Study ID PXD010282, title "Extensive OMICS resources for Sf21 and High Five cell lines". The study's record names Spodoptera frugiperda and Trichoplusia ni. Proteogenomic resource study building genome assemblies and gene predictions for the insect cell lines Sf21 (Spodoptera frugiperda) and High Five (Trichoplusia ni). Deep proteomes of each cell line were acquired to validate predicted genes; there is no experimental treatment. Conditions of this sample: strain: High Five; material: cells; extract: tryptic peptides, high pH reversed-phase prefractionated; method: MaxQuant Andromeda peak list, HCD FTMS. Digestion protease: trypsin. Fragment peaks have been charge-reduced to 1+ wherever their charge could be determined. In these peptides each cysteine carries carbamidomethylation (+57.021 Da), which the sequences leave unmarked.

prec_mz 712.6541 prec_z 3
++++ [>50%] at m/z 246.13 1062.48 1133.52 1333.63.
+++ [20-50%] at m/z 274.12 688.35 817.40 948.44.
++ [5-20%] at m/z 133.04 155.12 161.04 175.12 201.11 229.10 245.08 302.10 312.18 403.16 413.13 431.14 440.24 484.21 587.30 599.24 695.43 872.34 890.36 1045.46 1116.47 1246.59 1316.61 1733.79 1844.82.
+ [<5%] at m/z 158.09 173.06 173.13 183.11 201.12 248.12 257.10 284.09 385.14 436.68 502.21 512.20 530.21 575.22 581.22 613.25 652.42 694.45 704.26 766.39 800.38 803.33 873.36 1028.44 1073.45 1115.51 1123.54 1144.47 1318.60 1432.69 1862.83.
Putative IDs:
1) CIEGDEVSLANMETFQHR (prob. 99%)
Theoretical neutral mass: 2134.9412 Da
Precursor mass error: -0.3 ppm
Share of listed intensity explained: 86%
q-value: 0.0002
Organism: Trichoplusia ni
Observed mass: 2134.940 Da
Order taken from the database: C1-I2, G4-D5
Identified fragments: 246.13 = a2+ | 1133.52 = y9+ | 1333.63 = y11+ | 1062.48 = y8+ | 817.40 = y6+ | 688.35 = y5+ | 948.44 = y7+ | 274.12 = b2+ | 1246.59 = y10+ | 175.12 = y1+ | 1316.61 = y11-NH3+ | 403.16 = b3+ | 1045.46 = y8-NH3+ | 1844.82 = y16-H2O+ | 587.30 = y4+ | 302.10 = int. EGD | 440.24 = y3+ | 245.08 = int. DE | 133.04 = a1+ | 312.18 = y2+ | 431.14 = int. EGDE | 1116.47 = y9-NH3+ | 872.34 = b8-H2O+ | 890.36 = b8+ | 1733.79 = y15+ | 284.09 = int. EGD-H2O | 1862.83 = y16+ | 704.26 = b6+ | 183.11 = int. SL-H2O | 1432.69 = y12+ | 800.38 = y6-NH3+ | 803.33 = b7+ | 201.12 = int. SL | 173.06 = int. GD | 1115.51 = y9-H2O+ | 575.22 = b5+ | 173.13 = int. SL-CO | 158.09 = y1-NH3+